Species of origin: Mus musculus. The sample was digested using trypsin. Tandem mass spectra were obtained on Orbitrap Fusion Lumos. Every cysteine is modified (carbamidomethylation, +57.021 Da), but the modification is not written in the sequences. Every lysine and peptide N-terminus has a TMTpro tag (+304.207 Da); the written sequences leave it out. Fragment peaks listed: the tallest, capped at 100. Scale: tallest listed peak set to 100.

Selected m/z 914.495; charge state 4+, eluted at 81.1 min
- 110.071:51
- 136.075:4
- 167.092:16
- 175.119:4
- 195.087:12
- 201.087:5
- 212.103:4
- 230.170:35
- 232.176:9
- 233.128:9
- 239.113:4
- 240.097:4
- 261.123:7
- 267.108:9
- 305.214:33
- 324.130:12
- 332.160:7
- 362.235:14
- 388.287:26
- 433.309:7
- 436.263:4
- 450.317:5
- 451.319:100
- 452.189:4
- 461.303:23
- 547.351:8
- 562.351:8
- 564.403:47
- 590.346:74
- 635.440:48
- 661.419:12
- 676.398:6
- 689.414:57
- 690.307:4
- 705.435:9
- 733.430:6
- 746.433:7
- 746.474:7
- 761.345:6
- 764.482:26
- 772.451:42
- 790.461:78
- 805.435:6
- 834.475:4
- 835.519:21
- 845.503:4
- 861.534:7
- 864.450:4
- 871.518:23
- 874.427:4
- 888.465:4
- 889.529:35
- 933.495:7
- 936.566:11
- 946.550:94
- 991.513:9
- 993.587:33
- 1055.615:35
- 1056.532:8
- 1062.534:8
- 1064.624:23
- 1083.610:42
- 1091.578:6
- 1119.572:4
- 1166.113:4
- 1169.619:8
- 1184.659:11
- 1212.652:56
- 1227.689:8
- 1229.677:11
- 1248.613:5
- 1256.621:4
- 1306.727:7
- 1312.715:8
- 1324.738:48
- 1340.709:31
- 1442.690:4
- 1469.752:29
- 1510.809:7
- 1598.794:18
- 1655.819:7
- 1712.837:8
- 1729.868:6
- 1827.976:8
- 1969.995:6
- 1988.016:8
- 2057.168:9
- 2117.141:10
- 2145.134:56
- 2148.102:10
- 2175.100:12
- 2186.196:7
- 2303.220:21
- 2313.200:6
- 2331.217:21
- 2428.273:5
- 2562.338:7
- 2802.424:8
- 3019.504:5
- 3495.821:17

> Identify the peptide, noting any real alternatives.
- GVEVTVGHEQEEGGKWPYAGTAEAIK: high, 99%

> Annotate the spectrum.
451.319 → y1
564.403 → y2
635.440 → y3
764.482 → y4
835.519 → y5
936.566 → y6
993.587 → y7
1064.624 → y8
1227.689 → y9
1324.738 → y10
1510.809 → y11
2057.168 → y14
2186.196 → y15
362.235 → b1
461.303 → b2
590.346 → b3
689.414 → b4
790.461 → b5
889.529 → b6
946.550 → b7
1083.610 → b8
1212.652 → b9
1340.709 → b10
1469.752 → b11
1598.794 → b12
1655.819 → b13
1712.837 → b14
2145.134 → b15
2331.217 → b16
1166.113 → b16++
2428.273 → b17
864.450 → b18+++
746.474 → y4-H2O
1306.727 → y10-H2O
772.451 → b5-H2O
871.518 → b6-H2O
2313.200 → b16-H2O
2802.424 → b21-H2O
433.309 → a2
562.351 → a3
661.419 → a4
861.534 → a6
1055.615 → a8
1184.659 → a9
1312.715 → a10
2117.141 → a15
2303.220 → a16
1827.976 → precursor++
167.092 → int GH-CO
195.087 → int GH
201.087 → int AE
233.128 → int PY-CO
239.113 → int HE-CO
261.123 → int PY
267.108 → int HE
324.130 → int GHE
332.160 → int PYA
452.189 → int GHEQ
547.351 → int GGK
676.398 → int EGGK
733.430 → int GGKW
110.071 → H immonium
136.075 → Y immonium
305.214 → cleaved tag

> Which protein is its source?
Glutamine amidotransferase-like class 1 domain-containing protein 3, mitochondrial (Gatd3, Q9D172), residues 187 to 212; it is shared, with other genes numbering 1.

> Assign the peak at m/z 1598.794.
What appears at m/z 1598.794 is b12, namely the first 12 residues (GVEVTVGHEQEE), charge 1+.

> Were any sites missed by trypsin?
The sequence shows 1: after K15.